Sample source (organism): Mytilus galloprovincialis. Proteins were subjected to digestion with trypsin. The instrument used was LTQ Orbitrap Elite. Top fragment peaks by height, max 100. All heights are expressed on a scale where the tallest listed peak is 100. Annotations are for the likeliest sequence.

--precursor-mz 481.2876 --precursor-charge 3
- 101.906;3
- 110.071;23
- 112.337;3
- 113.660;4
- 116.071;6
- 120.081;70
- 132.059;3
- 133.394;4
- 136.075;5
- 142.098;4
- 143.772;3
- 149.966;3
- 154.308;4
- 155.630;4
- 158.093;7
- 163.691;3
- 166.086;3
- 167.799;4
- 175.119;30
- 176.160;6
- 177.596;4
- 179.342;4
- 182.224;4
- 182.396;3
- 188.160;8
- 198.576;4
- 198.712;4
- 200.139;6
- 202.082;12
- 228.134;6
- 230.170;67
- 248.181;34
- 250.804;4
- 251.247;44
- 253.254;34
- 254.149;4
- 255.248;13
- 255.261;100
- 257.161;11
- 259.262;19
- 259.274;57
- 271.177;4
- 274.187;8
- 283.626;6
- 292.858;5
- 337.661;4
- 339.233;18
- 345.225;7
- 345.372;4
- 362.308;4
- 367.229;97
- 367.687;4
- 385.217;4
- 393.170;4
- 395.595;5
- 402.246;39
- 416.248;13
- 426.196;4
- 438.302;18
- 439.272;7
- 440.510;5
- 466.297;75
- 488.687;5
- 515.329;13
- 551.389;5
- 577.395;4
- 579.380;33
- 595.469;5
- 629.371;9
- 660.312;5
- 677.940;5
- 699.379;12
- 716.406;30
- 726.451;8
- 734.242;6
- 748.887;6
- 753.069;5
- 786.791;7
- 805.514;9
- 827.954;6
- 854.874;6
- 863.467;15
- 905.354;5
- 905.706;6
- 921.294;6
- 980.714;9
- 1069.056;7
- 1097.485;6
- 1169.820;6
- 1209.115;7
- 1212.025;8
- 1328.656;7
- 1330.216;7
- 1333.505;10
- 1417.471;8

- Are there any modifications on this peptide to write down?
  Yes, it has a TMT 6/10/11-plex tag on the N-terminus.

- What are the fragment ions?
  {"175.119": "y1", "274.187": "y2", "345.225": "y3", "402.246": "y4", "515.329": "y5", "629.371": "y6", "716.406": "y7", "863.467": "y8", "367.229": "b1", "466.297": "b2", "579.380": "b3", "726.451": "b4", "158.093": "y1-NH3", "257.161": "y2-NH3", "385.217": "y4-NH3", "699.379": "y7-NH3", "339.233": "a1", "438.302": "a2", "551.389": "a3", "200.139": "NI-CO internal", "202.082": "SN internal", "228.134": "NI internal", "110.071": "imm. H", "120.081": "imm. F", "230.170": "intact tag"}

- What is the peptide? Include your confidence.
  [+229.1629]-HVLFSNIGAVR
How sure: 0.99
Alternative assignments: nothing close

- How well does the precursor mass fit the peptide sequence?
  Error +0.4 ppm vs. calculated m/z 481.2874.

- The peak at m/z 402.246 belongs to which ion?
  The ion observed at m/z 402.246 is y4. It represents the last 4 residues (GAVR), charge 1+.

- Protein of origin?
  Neuronal guanine nucleotide exchange factor (MGAL_10B087462, A0A8B6H6B5), residues 1228 to 1238.

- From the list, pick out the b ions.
  b1, b2, b3 and b4.